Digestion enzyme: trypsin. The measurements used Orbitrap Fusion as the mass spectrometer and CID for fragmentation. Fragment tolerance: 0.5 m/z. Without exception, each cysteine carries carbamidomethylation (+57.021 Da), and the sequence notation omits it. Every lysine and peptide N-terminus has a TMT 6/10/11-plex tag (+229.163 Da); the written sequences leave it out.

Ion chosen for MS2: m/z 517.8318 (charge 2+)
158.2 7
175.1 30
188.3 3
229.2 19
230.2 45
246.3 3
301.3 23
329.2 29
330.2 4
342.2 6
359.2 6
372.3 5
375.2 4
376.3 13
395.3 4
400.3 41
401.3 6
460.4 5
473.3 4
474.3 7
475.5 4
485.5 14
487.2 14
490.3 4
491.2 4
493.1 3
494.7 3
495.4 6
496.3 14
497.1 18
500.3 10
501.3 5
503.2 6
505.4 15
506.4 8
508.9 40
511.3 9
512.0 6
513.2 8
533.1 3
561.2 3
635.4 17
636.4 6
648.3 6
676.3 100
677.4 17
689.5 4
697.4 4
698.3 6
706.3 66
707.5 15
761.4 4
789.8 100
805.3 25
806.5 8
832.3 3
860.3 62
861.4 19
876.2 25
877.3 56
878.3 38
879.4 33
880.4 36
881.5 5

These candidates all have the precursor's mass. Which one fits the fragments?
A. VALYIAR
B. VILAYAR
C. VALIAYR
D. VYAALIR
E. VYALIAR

VALYIAR, labeled A.

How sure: 99%
Labelled peaks: 175.1: y1; 246.3: y2; 359.2: y3; 635.4: y5; 706.3: y6; 329.2: b1; 400.3: b2; 513.2: b3; 676.3: b4; 860.3: b6; 158.2: y1-NH3; 229.2: y2-NH3; 342.2: y3-NH3; 495.4: b3-H2O; 301.3: a1; 372.3: a2; 485.5: a3; 508.9: p-H2O(2+); 401.3: b2 13C; 636.4: y5 13C; 677.4: b4 13C; 707.5: y6 13C; 861.4: b6 13C